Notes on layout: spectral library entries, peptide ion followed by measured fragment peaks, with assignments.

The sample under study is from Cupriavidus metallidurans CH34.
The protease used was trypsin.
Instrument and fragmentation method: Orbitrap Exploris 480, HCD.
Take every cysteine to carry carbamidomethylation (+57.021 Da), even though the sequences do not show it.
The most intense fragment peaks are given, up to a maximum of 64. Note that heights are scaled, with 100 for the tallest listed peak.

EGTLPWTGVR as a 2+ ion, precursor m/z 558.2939
120.0807 37
124.0391 8
129.1021 69
130.0650 19
130.0862 5
136.0755 29
141.0658 26
147.1132 7
158.0926 6 y1-NH3
159.0763 31 a2
159.0919 50 immonium W
169.1337 8
173.1283 100
175.1187 39 y1
185.0908 9
187.0706 21 b2
187.1439 31
201.1231 39
213.0870 10
215.1389 5
226.1175 7
226.1548 5
244.1653 28
256.1443 5
270.1082 27 b3-H2O
274.1031 7
284.1636 20
288.1180 10 b3
302.1718 12
312.1769 8
323.1700 6
337.1880 6
341.1810 14
355.1987 6
358.1983 11 y6^2
369.1767 8
413.2274 13
432.2526 8 y4
469.2784 18
545.3423 5
560.2947 12
561.2968 19
588.3246 5
606.3357 7
618.3370 9 y5
629.8293 10
675.3219 12
676.3216 18
686.4195 8
715.3889 62 y6
757.4495 8
758.4525 12
762.4202 14
790.3825 10
828.4848 6 y7
862.4020 7
873.4666 9
890.4737 10
1015.4941 6
1025.4624 5
1026.4645 9
1046.5664 6
1155.5076 6
1156.5198 6
Match probability: 0.99

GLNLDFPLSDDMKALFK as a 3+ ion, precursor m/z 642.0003
155.1181 13
171.1126 76 b2
175.1191 10
183.1146 22 int LS-H2O
183.1489 73 int PL-CO
187.1446 8
200.1392 78 int KA
201.1235 14 int LS
211.1068 19
211.1437 41 int PL
217.1344 16 int FP-CO
228.1341 77 int LN
229.1186 18 int LD
235.1077 46 int DF-CO
240.1331 10
245.1281 17 int FP
263.1026 10 int DF
285.1560 57 b3
294.1815 35 y2
298.1758 13 int PLS
318.0941 10 int SDD
326.1336 17
330.1667 10
343.1597 34 int NLD
344.1676 7
353.2187 7
360.1570 8 int DFP
370.2440 9 a4
398.2381 8 b4
407.2619 10 y3
450.2369 7
478.3033 24 y4
527.7655 16 y9^2
528.2375 17
584.3082 17 y10^2
604.3185 19
606.3950 15 y5
623.8270 14 y11-H2O^2
632.8351 100 y11^2
648.2651 15
676.3066 7
706.3688 29 y12^2
717.4052 10
737.4335 19 y6
761.3514 24
787.3671 12
795.5103 8
839.3759 9
840.3806 12
846.4454 12
852.4683 20 y7
858.4031 18
874.4365 10
908.4104 8
965.6144 8
967.4836 24 y8
971.4791 21
1036.5101 8 y9-H2O
1054.5214 100 y9
1118.5579 20
1167.5995 48 y10
1169.5706 10
1264.6642 69 y11
1527.7604 8
Match probability: 0.99